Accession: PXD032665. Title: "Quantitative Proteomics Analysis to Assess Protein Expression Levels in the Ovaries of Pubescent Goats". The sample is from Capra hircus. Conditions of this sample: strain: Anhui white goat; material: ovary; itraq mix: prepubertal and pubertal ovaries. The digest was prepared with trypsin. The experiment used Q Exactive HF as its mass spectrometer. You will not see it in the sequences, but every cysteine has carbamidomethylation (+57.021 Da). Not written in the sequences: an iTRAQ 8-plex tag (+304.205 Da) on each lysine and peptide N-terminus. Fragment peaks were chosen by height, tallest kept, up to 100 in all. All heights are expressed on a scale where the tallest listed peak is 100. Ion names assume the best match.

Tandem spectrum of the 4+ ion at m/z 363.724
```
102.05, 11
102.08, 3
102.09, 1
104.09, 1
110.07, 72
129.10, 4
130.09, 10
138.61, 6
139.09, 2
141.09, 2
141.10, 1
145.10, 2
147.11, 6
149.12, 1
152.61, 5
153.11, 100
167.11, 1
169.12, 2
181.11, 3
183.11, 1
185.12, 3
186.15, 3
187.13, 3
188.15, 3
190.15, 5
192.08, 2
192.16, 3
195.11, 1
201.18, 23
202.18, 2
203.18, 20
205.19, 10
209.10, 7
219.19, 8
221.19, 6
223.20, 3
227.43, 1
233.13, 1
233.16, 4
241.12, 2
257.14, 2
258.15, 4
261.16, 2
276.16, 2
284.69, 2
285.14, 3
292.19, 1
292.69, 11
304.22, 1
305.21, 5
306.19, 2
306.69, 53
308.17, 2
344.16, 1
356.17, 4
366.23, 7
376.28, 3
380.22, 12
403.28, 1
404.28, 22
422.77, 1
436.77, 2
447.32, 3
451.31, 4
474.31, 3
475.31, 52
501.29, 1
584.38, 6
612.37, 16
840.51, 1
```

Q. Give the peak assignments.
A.
E immonium: 102.05
H immonium: 110.07
int. AH-CO: 181.11
int. AH: 209.10
int. FL-CO: 233.16
int. HF-CO: 257.14
int. FL: 261.16
int. HF: 285.14
cleaved tag: 305.21
b(3)(2+): 306.69
int. AHF: 356.17
a(1): 376.28
b(4)(2+): 380.22
b(1): 404.28
b(5)(2+): 436.77
a(2): 447.32
y(1): 451.31
b(2): 475.31
b(6)(2+): 501.29
a(3): 584.38
b(3): 612.37
y(4): 840.51

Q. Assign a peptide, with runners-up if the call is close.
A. VAHFLEK
Assignment confidence: 98%
Other candidates: none in contention

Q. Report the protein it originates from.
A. Coatomer subunit beta' (COPB2, A0A452FMD3), residues 621 to 627 (other genes whose proteins hold it: 2).

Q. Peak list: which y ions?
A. y1 and y4.

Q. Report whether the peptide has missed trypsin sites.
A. The peptide contains none.